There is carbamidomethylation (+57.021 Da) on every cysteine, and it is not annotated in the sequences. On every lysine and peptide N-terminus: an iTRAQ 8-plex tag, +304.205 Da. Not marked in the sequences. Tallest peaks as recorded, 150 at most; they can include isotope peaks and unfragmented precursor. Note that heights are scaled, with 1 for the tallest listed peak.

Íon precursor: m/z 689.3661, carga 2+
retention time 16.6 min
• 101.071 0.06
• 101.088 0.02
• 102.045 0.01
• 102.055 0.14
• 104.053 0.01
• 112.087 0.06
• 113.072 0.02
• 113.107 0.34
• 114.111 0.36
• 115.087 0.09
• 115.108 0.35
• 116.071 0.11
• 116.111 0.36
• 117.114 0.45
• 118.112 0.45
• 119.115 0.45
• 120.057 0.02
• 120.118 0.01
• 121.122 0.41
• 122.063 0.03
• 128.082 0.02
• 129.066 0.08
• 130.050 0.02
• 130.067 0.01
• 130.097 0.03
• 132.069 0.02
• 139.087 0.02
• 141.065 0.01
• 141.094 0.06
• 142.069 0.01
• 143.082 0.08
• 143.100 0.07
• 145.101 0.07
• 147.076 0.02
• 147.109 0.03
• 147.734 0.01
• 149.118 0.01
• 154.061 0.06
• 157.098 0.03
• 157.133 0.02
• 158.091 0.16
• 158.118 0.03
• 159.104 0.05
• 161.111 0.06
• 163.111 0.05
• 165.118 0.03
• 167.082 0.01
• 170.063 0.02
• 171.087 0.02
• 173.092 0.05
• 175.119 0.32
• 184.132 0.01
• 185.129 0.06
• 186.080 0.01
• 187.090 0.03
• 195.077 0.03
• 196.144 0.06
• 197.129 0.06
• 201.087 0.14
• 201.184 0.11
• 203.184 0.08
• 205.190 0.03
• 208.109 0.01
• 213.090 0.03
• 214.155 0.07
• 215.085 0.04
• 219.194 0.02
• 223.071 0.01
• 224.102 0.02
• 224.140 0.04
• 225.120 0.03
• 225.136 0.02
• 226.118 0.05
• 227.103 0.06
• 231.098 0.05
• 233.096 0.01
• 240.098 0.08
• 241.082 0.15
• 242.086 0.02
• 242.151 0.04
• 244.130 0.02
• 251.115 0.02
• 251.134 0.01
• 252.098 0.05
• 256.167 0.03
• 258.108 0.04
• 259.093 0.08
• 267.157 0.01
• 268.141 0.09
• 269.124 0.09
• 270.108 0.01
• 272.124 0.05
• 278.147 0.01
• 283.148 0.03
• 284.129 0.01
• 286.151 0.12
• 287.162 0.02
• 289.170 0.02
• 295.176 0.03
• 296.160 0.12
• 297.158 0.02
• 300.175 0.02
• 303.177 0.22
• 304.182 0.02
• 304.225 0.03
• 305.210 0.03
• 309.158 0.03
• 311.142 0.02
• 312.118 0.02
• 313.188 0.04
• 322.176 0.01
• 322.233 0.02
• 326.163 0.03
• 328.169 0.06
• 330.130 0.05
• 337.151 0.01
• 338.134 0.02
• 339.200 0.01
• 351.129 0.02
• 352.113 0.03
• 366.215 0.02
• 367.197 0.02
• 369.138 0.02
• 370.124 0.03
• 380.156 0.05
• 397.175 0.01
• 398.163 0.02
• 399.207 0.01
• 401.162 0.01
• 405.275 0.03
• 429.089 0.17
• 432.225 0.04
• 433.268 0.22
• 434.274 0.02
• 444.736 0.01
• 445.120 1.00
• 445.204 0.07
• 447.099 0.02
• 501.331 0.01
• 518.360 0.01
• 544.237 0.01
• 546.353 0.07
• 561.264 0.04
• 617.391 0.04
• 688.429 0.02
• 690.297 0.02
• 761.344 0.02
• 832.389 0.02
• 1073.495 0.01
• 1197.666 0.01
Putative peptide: QLAAEEEQR
Confidence in the match: 99%
Could also be: nothing close
Modified residues: only the fixed ones
Theoretical neutral mass: 1376.7203 Da
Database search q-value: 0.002
Neutral mass: 1376.718 Da
Residues the ladder does not order: A4-E5
Ion assignments: 119.115: reporter | 117.114: reporter | 118.112: reporter | 121.122: reporter | 114.111: reporter | 116.111: reporter | 115.108: reporter | 113.107: reporter | 175.119: y1 | 433.268: b1 | 303.177: y2 | 158.091: y1-NH3 | 102.055: imm E | 286.151: y2-NH3 | 546.353: b2 | 112.087: imm R-NH3 | 101.071: imm Q | 272.124: y4-H2O 2+ | 330.130: internal-AEE | 561.264: y4 | 432.225: y3 | 617.391: b3 | 405.275: a1 | 305.210: intact tag | 256.167: internal-LAA | 312.118: internal-AEE-H2O | 832.389: y7 | 761.344: y6 | 434.274: b1 iso1 | 304.182: y2 iso1 | 120.118: reporter | 518.360: a2 | 401.162: internal-AAEE | 544.237: y4-NH3

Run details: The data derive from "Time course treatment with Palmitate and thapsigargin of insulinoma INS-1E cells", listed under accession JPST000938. Species of origin: Rattus rattus. Recorded for this sample: material: INS-1E insulinoma cells; strain: INS-1E. The protein sample was treated with trypsin for digestion. Mass spectrometer LTQ Orbitrap Velos, fragmentation HCD.